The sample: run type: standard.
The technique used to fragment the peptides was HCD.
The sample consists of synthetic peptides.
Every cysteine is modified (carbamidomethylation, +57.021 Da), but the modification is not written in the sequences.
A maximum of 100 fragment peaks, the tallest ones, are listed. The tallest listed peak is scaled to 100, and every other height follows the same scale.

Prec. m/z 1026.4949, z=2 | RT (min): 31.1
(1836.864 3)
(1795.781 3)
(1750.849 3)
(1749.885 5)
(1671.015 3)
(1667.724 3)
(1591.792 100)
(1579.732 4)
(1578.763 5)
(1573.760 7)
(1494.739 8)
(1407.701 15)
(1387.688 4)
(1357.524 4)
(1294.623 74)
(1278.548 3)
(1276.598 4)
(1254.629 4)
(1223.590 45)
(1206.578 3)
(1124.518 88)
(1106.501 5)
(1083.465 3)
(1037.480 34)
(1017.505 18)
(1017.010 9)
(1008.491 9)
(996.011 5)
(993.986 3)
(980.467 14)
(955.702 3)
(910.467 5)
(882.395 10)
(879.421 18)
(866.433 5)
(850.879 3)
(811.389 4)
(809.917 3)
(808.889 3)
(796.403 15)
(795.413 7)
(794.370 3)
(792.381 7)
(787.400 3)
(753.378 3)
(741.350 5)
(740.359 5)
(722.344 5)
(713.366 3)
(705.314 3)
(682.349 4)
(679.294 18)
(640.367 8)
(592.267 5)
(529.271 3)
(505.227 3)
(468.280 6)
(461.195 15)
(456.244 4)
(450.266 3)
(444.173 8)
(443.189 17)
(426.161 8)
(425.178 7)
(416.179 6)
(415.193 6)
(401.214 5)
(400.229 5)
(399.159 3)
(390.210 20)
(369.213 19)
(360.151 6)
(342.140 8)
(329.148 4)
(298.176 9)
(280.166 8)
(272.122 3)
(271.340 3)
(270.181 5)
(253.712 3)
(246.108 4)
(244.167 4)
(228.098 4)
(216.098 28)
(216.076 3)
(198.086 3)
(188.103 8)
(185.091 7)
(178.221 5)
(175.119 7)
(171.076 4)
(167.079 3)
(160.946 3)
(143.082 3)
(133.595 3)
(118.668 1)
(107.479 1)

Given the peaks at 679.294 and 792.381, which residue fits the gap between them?
The distance between the peaks is 113.087, which fits the residue mass of leucine or isoleucine (L/I), 113.084.

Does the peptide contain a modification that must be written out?
No reportable modification.

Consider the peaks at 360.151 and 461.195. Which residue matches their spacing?
The peaks are 101.044 apart, matching threonine (T) with residue mass 101.048.

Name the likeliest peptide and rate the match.
NTSGTPSIAVSGTSLSSDQSR
Confidence in the match: 0.99
Lower-ranked matches: -

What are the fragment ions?
175.119,y1
390.210,y3
505.227,y4
592.267,y5
679.294,y6
792.381,y7
879.421,y8
980.467,y9
1037.480,y10
1124.518,y11
1223.590,y12
1294.623,y13
1407.701,y14
1494.739,y15
1591.792,y16
796.403,y16(2+)
1749.885,y18
1836.864,y19
216.098,b2
360.151,b4
461.195,b5
1106.501,y11-H2O
1206.578,y12-NH3
1276.598,y13-H2O
1573.760,y16-H2O
787.400,y16-H2O(2+)
866.433,y18-H2O(2+)
198.086,b2-H2O
342.140,b4-H2O
443.189,b5-H2O
444.173,b5-NH3
740.359,b8-H2O
741.350,b8-NH3
811.389,b9-H2O
910.467,b10-H2O
188.103,a2
1017.505,precursor-H2O(2+)
185.091,internal PS
228.098,internal TSG-H2O
246.108,internal TSG
280.166,internal PSI-H2O
298.176,internal PSI
369.213,internal PSIA
468.280,internal PSIAV

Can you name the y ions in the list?
y1, y3, y4, y5, y6, y7, y8, y9, y10, y11, y12, y13, y14, y15, y16, y18 and y19.

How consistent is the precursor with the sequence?
The calculated m/z is 1026.4956, so the error is -0.7 ppm.